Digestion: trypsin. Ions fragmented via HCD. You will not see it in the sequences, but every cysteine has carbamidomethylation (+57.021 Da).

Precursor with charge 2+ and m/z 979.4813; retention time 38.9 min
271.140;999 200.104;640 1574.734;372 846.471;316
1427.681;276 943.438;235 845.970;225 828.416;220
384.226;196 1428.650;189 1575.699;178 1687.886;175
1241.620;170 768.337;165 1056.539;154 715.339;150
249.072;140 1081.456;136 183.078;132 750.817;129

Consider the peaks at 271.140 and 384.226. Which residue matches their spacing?
The observed gap, 113.086, agrees with the residue mass of leucine or isoleucine (L/I), 113.084.

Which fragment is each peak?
{"y5": 715.34, "y6 +L": 828.42, "y7 +D": 943.44, "y8 +L": 1056.54, "y10 +AN": 1241.62, "y12 +GE": 1427.68, "y13 +F": 1574.73, "b2 +AQ": 200.10, "b3 +A": 271.14, "b4 +I": 384.23, "b2-NH3": 183.08}

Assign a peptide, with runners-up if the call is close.
AQAIFGEANLDLYEEFK, 99%

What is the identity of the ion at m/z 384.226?
The ion b4 accounts for m/z 384.226: the first 4 residues (AQAI), charge 1+.

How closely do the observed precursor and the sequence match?
The deviation from the calculated m/z of 979.4807 is +0.6 ppm.